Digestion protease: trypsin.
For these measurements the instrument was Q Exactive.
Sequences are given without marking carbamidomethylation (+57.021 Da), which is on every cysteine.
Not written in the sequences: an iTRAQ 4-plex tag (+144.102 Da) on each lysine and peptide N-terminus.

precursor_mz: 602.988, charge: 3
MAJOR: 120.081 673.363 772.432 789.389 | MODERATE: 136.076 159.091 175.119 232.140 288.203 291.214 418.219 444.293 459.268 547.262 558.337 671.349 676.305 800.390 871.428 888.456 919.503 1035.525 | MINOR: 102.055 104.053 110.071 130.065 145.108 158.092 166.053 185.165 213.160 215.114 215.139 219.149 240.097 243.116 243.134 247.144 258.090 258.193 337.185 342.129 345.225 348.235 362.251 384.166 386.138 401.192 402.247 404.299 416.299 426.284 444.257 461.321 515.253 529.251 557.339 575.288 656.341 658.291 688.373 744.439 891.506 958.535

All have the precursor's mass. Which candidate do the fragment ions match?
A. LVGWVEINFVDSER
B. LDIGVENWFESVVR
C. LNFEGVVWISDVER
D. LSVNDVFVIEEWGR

The answer is D.

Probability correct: 99%
Annotation:
175.119 → y1
232.140 → y2
418.219 → y3
547.262 → y4
676.305 → y5
789.389 → y6
888.456 → y7
1035.525 → y8
258.193 → b1
345.225 → b2
444.293 → b3
558.337 → b4
673.363 → b5
772.432 → b6
919.503 → b7
158.092 → y1-NH3
215.114 → y2-NH3
401.192 → y3-NH3
529.251 → y4-H2O
658.291 → y5-H2O
871.428 → y7-NH3
426.284 → b3-H2O
656.341 → b5-NH3
416.299 → a3
744.439 → a6
891.506 → a7
185.165 → internal VI-CO
213.160 → internal VI
215.139 → internal IE-CO
219.149 → internal VF-CO
243.134 → internal IE
247.144 → internal VF
102.055 → immonium E
120.081 → immonium F
159.091 → immonium W
145.108 → intact tag